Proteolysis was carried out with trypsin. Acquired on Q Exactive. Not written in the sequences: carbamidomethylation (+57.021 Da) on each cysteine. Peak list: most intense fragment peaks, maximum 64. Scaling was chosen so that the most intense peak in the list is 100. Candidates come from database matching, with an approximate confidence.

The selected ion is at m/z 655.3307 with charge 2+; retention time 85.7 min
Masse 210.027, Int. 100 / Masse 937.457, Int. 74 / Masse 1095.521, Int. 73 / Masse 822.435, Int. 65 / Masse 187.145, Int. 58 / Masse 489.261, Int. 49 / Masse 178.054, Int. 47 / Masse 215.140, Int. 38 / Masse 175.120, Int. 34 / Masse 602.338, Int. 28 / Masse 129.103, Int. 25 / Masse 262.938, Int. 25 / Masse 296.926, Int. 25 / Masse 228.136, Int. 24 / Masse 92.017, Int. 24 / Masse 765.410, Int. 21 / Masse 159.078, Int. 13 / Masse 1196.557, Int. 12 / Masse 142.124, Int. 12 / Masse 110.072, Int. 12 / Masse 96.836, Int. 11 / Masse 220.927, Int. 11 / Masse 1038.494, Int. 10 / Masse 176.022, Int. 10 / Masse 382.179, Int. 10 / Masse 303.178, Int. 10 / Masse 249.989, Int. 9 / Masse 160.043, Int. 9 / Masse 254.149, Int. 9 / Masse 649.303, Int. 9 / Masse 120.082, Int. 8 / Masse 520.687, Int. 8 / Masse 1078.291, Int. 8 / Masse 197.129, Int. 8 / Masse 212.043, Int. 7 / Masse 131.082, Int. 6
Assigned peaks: 175.120 (y1 +R), 303.178 (y2 +Q), 489.261 (y3 +W), 602.338 (y4 +I), 765.410 (y5 +Y), 822.435 (y6 +G), 937.457 (y7 +N[+0.9840]), 1038.494 (y8 +T), 1095.521 (y9 +G), 1196.557 (y10 +T), 215.140 (b2 +LT), 197.129 (b2-18), 254.149 (b3-18), 187.145 (a2), 131.082 (int TG-28), 159.078 (int TG)
Top hit: LTGTN[+0.9840]GYIWQR, 99%
PTMs: deamidation on N5
Error: +0.5 ppm
Bonds covered: 10 of 10
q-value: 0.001
Neutral mass: 1308.647 Da
Residues the ladder does not order: none